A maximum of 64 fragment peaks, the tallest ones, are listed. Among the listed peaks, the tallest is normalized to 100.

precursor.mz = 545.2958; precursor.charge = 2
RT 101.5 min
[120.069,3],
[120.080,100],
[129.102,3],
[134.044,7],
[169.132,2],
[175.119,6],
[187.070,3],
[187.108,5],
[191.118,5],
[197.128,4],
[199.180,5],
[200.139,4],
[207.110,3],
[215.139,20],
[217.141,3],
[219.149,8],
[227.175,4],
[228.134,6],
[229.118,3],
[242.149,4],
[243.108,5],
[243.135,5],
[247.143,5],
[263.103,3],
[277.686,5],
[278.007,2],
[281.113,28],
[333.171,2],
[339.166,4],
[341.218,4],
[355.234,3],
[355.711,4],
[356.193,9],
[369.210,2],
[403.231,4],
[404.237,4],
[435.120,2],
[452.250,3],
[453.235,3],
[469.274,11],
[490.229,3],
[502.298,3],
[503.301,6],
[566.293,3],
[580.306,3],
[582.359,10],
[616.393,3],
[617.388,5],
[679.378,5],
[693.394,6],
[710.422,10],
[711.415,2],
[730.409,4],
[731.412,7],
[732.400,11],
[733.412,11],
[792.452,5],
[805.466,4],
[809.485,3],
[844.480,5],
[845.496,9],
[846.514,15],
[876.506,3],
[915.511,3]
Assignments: 134.04 y1; 281.11 y2; 227.18 b2; 355.23 b3; 469.27 b4; 582.36 b5; 710.42 b6; 809.49 b7; 263.10 y2-H2O; 490.23 y4-H2O; 452.25 b4-NH3; 693.39 b6-NH3; 792.45 b7-NH3; 199.18 a2; 200.14 internal-NI-CO; 219.15 internal-VF-CO; 228.13 internal-NI; 242.15 internal-LQ; 243.11 internal-QN; 247.14 internal-VF; 341.22 internal-IQV; 356.19 internal-LQN; 120.08 Imm-F
Leading candidate: ILQNIQVFD
ID confidence: near certain, 99%
PTMs: none
Chemical formula: C50H80N12O15
Monoisotopic mass: 1088.5866 Da
Mass error: -8.8 ppm
Intensity explained: 55%
Backbone bonds with an ion: 7 of 8
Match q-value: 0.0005
Taxon: Cricetulus griseus
Peptide ends: one end was not made by the enzyme

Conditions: The sample comes from Cricetulus griseus. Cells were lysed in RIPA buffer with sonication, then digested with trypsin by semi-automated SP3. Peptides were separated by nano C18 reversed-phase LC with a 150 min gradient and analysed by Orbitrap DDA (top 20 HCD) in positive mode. Sample details: strain: CHO-K1 (monoclonal antibody producing); material: cells; medium: SFM-II; treatment: temperature shift to 31 °C. Protease for the digest: trypsin. Tandem mass spectra were obtained on Orbitrap Eclipse by means of HCD fragmentation.